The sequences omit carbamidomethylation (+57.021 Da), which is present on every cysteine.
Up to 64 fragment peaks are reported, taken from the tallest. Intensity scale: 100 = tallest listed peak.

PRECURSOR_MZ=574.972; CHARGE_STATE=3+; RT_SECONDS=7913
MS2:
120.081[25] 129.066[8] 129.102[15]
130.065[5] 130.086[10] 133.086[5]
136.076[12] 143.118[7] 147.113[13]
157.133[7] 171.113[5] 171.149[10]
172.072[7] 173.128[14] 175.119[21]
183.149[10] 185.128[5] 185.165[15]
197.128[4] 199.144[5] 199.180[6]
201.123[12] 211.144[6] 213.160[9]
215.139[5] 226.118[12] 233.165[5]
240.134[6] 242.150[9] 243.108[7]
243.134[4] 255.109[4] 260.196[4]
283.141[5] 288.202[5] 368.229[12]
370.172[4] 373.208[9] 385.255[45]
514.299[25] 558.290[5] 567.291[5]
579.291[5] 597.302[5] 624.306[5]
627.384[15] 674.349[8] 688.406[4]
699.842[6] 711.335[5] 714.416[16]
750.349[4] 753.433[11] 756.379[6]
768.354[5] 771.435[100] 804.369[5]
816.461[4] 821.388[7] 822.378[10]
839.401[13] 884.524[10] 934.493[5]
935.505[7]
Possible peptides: {"GASGPQVGNALGSLEPLR": "99%"}
PTMs: none
Matched intensity: 67%
Source protein: Actin-related protein 5 (ACTR5, Q9H9F9)
Protein positions: 74-91
Neutral mass: 1721.894 Da
Residues the ladder does not order: G1-A2, S3-P5, Q6-V7, G8-N9
Fragment ions: y7 = 771.44; y3 = 385.26; y4 = 514.30; y1 = 175.12; y6 = 714.42; y5 = 627.38; int(SL-CO) = 173.13; b10 = 839.40; int(PQ) = 226.12; int(SL) = 201.12; y3-NH3 = 368.23; y7-H2O = 753.43; b10-NH3 = 822.38; y8 = 884.52; int(PL-CO) = 183.15; int(ALG) = 242.15; b2 = 129.07; int(AL-CO) = 157.13; int(GN) = 172.07; b10-H2O = 821.39; int(LG-CO) = 143.12; int(GNA) = 243.11; int(PL) = 211.14; int(LG) = 171.11; int(AL) = 185.13; int(GPQ) = 283.14; b7 = 597.30; b9 = 768.35; b7-H2O = 579.29; int(PQVGNA) = 567.29; int(LE-CO) = 215.14; y2 = 288.20; b4-H2O = 255.11; b5 = 370.17; int(LE) = 243.13; b9-H2O = 750.35

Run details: The analysed material came from Homo sapiens. Experimental condition: run type: fraction series; strain: HEK293; material: cells; dose: 250 µg peptide; fraction: 05. Proteins were proteolysed with trypsin. The method of fragmentation was HCD.